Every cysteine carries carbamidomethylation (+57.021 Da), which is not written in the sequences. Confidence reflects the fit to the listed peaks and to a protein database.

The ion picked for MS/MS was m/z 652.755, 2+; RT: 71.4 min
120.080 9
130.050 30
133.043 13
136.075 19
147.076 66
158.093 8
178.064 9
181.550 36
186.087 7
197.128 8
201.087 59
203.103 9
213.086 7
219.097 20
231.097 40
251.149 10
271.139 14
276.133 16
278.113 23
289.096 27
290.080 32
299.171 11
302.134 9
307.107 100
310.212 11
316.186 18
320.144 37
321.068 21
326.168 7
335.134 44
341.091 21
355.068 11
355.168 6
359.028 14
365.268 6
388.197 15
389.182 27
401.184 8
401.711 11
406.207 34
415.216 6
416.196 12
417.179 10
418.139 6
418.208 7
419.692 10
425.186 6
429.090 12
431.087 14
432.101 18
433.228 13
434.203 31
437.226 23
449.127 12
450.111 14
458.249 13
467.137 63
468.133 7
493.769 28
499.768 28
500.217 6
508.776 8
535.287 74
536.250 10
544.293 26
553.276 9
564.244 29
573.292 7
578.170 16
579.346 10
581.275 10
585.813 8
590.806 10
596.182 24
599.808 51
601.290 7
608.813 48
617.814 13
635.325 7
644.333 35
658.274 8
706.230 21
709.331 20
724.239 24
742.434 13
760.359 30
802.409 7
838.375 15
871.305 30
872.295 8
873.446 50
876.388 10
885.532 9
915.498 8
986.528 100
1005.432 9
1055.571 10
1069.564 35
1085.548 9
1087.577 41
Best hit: YNGVFQECCQ, 99%
Calculated mass: 1303.4962 Da; Intensity explained: 37%; Cleavages seen: 8 of 9; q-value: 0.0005; Protein's organism: Bos taurus; Observed mass: 1303.495 Da; Specificity: one end was not made by the enzyme; Residues whose order the peaks leave open: Y1-N2
Matched peaks: y1 147.076 | y2 307.107 | y3 467.137 | y4 596.182 | y5 724.239 | y6 871.305 | b2 278.113 | b3 335.134 | b4 434.203 | b5 581.275 | b6 709.331 | b7 838.375 | y1-NH3 130.050 | y2-H2O 289.096 | y2-NH3 290.080 | y3-H2O 449.127 | y3-NH3 450.111 | y4-H2O 578.170 | y5-H2O 706.230 | b4-H2O 416.196 | b4-NH3 417.179 | b5-NH3 564.244 | a4 406.207 | a5 553.276 | int. NGV 271.139 | int. QEC 418.139 | int. NGVF 418.208 | imm F 120.080 | imm C(cam) 133.043 | imm Y 136.075

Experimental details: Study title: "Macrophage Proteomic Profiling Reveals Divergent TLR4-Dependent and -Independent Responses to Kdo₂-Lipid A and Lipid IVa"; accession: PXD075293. The sample was sourced from Mus musculus. Recorded for this sample: strain: immortalized bone-marrow-derived macrophages (iBMDM); material: cells; genotype: AOAH knockout; treatment: Pam3CSK4 priming then transfected Kdo2-lipid A (double stimulation); time: 6 h priming then 24 h transfection. Proteins were digested with trypsin. Tandem mass spectra were obtained on LTQ Orbitrap Elite by means of HCD fragmentation.